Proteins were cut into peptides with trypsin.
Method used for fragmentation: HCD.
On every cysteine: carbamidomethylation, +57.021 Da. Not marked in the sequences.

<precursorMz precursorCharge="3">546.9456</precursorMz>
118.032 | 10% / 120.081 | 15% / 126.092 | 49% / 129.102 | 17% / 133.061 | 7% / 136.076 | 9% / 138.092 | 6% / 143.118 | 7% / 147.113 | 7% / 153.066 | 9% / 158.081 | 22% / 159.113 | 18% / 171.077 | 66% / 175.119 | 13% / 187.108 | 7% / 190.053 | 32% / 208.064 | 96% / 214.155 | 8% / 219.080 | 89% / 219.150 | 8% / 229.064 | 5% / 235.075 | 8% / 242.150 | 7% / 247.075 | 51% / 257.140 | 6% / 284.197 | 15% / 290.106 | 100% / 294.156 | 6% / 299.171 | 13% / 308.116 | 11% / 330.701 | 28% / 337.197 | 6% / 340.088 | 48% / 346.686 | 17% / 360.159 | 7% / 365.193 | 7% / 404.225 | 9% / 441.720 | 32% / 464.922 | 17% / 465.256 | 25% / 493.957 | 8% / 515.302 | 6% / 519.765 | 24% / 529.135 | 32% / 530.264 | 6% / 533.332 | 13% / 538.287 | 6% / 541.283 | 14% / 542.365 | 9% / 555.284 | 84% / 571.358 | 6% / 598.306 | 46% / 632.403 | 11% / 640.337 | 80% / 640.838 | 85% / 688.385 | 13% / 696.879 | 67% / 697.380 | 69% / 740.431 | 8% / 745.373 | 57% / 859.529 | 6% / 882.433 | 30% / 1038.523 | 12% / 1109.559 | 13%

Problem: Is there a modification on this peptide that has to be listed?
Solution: Yes, report acetylation on K4.

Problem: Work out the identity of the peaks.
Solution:
| m/z | ion |
|---|---|
| 120.081 | immonium F |
| 126.092 | immonium K(ac)-NH3 |
| 143.118 | immonium K(ac) |
| 175.119 | y1 |
| 214.155 | int. K[+42.0106]A-CO |
| 219.080 | a2 |
| 229.064 | b2-H2O |
| 242.150 | int. K[+42.0106]A |
| 247.075 | b2 |
| 284.197 | int. LK[+42.0106] |
| 294.156 | int. GVH |
| 299.171 | int. K[+42.0106]AG |
| 360.159 | b3 |
| 365.193 | int. AGVH |
| 404.225 | y3 |
| 441.720 | y7 2+ |
| 464.922 | y12 3+ |
| 465.256 | y12 3+ isotope |
| 519.765 | y9 2+ |
| 530.264 | b4 |
| 541.283 | y4 |
| 555.284 | y10 2+ |
| 598.306 | y5 |
| 640.337 | y11 2+ |
| 640.838 | y11 2+ isotope |
| 696.879 | y12 2+ |
| 697.380 | y12 2+ isotope |
| 745.373 | y6 |
| 882.433 | y7 |
| 1038.523 | y9 |
| 1109.559 | y10 |

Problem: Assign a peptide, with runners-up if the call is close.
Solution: DMLK[+42.0106]AGVHFGHQTR (0.90)